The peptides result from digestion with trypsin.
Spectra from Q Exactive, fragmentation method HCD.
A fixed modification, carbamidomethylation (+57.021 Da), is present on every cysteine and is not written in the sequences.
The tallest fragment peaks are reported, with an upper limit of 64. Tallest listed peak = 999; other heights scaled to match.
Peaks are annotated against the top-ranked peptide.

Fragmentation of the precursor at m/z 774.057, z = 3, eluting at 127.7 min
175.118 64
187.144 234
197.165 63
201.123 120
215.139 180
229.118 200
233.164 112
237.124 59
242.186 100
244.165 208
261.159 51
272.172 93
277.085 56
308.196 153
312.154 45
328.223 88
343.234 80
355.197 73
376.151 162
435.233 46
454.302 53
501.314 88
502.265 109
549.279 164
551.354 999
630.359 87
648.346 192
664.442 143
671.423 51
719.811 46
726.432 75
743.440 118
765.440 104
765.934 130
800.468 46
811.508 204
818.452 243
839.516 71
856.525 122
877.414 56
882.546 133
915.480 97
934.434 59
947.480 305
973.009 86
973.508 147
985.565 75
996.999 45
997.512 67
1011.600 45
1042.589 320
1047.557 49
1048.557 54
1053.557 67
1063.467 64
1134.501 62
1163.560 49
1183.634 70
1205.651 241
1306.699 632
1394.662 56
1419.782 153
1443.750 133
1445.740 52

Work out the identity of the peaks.
551.354 -> y5, 244.165 -> y2, 811.508 -> y7, 229.118 -> b2, 376.151 -> b3, 308.196 -> internal IPP, 973.508 -> y17++ iso1, 664.442 -> y6, 882.546 -> y8, 1443.750 -> y13, 201.123 -> a2, 502.265 -> internal PEKF, 915.480 -> y16-H2O++, 973.009 -> y17++, 355.197 -> internal PEK, 1183.634 -> y11, 877.414 -> b7, 454.302 -> y4, 719.811 -> b12++, 312.154 -> b3-CH4SO

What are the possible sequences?
VEM[Oxidation]PEKFPYGDEAFIPPLPK 99%

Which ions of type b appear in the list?
b2, b3, b7 and b12.

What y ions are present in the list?
y2, y4, y5, y6, y7, y8, y11, y13 and y17.